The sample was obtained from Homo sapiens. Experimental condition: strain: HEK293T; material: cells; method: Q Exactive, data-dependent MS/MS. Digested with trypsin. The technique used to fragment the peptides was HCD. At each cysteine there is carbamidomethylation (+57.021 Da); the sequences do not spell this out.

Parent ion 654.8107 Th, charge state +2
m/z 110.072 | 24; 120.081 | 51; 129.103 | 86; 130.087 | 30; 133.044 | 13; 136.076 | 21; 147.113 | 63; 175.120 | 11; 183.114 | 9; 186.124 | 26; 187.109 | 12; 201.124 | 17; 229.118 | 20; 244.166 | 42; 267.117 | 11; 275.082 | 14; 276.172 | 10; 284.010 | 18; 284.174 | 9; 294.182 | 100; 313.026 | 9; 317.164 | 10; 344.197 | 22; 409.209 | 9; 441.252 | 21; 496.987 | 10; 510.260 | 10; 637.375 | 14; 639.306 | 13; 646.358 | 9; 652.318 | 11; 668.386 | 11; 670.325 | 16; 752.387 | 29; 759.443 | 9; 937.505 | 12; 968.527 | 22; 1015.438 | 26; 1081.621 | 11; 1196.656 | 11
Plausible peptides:
* (pyro)-QEMGKLETDFK, 99%
PTMs: cyclisation to pyroglutamate on the N-terminus | Formula: C57H89N13O20S | From protein: Vesicle transport through interaction with t-SNAREs homolog 1A (VTI1A, Q96AJ9) | Residues: 79-89 | Observed mass: 1307.607 Da
Peak labels:
m/z 110.072 | 24 [unassigned]; 120.081 | 51 [immonium F]; 129.103 | 86 [y1-H2O]; 130.087 | 30 [y1-NH3]; 133.044 | 13 [unassigned]; 136.076 | 21 [unassigned]; 147.113 | 63 [y1]; 175.120 | 11 [unassigned]; 183.114 | 9 [unassigned]; 186.124 | 26 [int(GK)]; 187.109 | 12 [unassigned]; 201.124 | 17 [unassigned]; 229.118 | 20 [unassigned]; 244.166 | 42 [unassigned]; 267.117 | 11 [unassigned]; 275.082 | 14 [unassigned]; 276.172 | 10 [y2-H2O]; 284.010 | 18 [unassigned]; 284.174 | 9 [unassigned]; 294.182 | 100 [y2]; 313.026 | 9 [unassigned]; 317.164 | 10 [int(MGK)]; 344.197 | 22 [unassigned]; 409.209 | 9 [y3]; 441.252 | 21 [unassigned]; 496.987 | 10 [unassigned]; 510.260 | 10 [y4]; 637.375 | 14 [unassigned]; 639.306 | 13 [y5]; 646.358 | 9 [unassigned]; 652.318 | 11 [b6-H2O]; 668.386 | 11 [unassigned]; 670.325 | 16 [b6]; 752.387 | 29 [y6]; 759.443 | 9 [unassigned]; 937.505 | 12 [y8]; 968.527 | 22 [unassigned]; 1015.438 | 26 [b9]; 1081.621 | 11 [unassigned]; 1196.656 | 11 [unassigned]